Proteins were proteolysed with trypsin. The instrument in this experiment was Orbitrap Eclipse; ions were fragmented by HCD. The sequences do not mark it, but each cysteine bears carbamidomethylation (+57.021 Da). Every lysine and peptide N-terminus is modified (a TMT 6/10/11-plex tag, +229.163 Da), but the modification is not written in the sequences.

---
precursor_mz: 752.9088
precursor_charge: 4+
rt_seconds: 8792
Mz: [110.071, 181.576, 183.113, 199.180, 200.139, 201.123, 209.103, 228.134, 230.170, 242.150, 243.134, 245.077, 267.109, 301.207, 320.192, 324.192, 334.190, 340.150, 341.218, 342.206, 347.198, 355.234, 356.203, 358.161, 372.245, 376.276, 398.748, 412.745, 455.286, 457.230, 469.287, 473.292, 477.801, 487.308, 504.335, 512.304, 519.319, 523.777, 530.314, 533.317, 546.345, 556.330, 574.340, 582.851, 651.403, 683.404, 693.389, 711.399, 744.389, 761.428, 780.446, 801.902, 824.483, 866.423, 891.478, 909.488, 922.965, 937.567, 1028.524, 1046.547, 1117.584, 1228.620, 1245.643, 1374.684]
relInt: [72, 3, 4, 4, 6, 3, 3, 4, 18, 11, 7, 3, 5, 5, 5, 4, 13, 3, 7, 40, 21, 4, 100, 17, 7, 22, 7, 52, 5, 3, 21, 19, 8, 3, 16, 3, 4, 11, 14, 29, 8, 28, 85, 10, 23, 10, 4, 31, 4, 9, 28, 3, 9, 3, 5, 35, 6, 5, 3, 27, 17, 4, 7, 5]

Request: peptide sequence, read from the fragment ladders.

The precursor ion (m/z 752.9088, charge 4+) has a neutral mass of 3007.606 Da.

y ions, from the C-terminus, starting at water plus a proton (19.018):
y1 376.276: +357.258 = K(+229.16)
y2 504.335: +128.059 = Q
y3 651.403: +147.068 = F
y4 780.446: +129.043 = E
y5 909.488: +129.042 = E
y6 1046.547: +137.059 = H
y7 1117.584: +71.037 = A
y8 1245.643: +128.059 = Q
y9 1374.684: +129.041 = E
From the end of the y ladder to the whole peptide (MH+): 1633.93 = a gap (residues unknown)

b fragments, read from the N-terminus, starting with one proton (1.007):
b1 301.207: +300.200 = A with the terminal +229.16
b2 372.245: +71.038 = A
b3 473.292: +101.047 = T
b4 574.340: +101.048 = T
b5 711.399: +137.059 = H
b6 824.483: +113.084 = L/I
b7 937.567: +113.084 = L/I

The complement of y 1374.684 lies 697.37 from b 937.567: a gap (residues unknown)

So far the sequence reads AATTHLL[gap 697.37]EQAHEEFQK, with masses in place of the unread parts. L is written for L/I.

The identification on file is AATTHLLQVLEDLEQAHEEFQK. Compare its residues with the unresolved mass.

- QVLEDL: calculated 697.365, observed 697.37
Total: 3007.602 Da calculated, 3007.606 Da from the precursor.

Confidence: confident, 99%
What each peak is:
- 110.071: immonium H
- 200.139: internal-QV-28
- 209.103: internal-AH
- 228.134: internal-QV
- 230.170: cleaved tag
- 242.150: internal-LQ
- 243.134: internal-LE
- 245.077: internal-ED
- 267.109: internal-HE
- 301.207: b1
- 324.192: internal-VLE-18
- 340.150: internal-LED-18
- 341.218: internal-LQV
- 342.206: internal-VLE
- 347.198: b5-18^2
- 355.234: internal-LLQ
- 356.203: b5^2
- 358.161: internal-LED
- 372.245: b2
- 376.276: y1
- 412.745: b6^2
- 455.286: b3-18
- 457.230: internal-VLED
- 469.287: b7^2
- 473.292: b3
- 487.308: y2-17
- 504.335: y2
- 523.777: y6^2
- 533.317: b8^2
- 546.345: a4
- 556.330: b4-18
- 574.340: b4
- 582.851: b9^2
- 651.403: y3
- 683.404: a5
- 693.389: b5-18
- 711.399: b5
- 744.389: y10^2
- 761.428: b12^2
- 780.446: y4
- 801.902: y11^2
- 824.483: b6
- 866.423: y12^2
- 891.478: y5-18
- 909.488: y5
- 922.965: y13^2
- 937.567: b7
- 1046.547: y6
- 1117.584: y7
- 1228.620: y8-17
- 1245.643: y8
- 1374.684: y9